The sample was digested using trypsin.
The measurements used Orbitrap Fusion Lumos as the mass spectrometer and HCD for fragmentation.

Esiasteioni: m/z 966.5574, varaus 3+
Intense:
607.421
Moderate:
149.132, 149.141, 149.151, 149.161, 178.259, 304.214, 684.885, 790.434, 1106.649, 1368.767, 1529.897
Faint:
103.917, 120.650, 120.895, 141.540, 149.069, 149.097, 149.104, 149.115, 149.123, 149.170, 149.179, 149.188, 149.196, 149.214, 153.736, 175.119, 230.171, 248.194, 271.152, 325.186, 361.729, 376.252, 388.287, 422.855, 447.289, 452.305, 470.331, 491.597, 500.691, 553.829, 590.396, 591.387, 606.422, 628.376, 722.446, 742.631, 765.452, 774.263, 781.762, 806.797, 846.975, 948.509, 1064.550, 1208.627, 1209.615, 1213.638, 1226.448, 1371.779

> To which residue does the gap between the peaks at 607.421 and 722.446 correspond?
The step is 115.025; asparagine (N) with deamidation has residue mass 115.027 and matches it.

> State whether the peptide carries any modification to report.
Yes. Mods: a TMTpro tag on the N-terminus, a TMTpro tag on K6, deamidation on N17 and a TMTpro tag on K18.

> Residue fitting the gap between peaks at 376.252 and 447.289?
The gap amounts to 71.037; the matching residue is alanine (A) at residue mass 71.037.

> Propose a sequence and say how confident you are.
[+304.2071]-AASGTK[+304.2071]EDPNLVPSISN[+0.9840]K[+304.2071]R (confidence 99%)

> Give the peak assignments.
ion	m/z
y1	175.119
y2++	304.214
internal-PNL	325.186
y3++	361.729
b1	376.252
b2	447.289
y7++	553.829
y2-NH3	590.396
y2	607.421
b8++	684.885
y3	722.446
y11++	765.452
b10++	790.434
b11++	846.975
y7	1106.649
b8	1368.767
y11	1529.897

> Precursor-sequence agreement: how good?
Theory gives m/z 966.5553; the error is then +2.2 ppm.

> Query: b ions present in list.
b1, b2, b8, b10 and b11.